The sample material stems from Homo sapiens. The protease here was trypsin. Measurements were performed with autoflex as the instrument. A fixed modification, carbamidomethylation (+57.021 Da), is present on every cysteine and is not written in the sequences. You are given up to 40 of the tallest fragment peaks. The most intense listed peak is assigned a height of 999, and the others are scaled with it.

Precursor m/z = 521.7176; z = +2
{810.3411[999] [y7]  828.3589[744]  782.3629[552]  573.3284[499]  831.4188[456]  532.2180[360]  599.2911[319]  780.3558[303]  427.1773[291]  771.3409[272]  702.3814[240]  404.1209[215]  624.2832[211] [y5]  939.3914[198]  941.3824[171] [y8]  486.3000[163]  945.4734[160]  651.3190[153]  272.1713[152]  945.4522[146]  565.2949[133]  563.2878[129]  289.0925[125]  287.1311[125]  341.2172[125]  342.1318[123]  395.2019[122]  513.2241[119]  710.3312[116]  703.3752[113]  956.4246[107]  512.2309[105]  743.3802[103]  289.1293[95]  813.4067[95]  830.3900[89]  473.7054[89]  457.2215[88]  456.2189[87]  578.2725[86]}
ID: TMDAGCKPY
How sure: moderate
Alternatives: -
Neutral mass: 1041.421 Da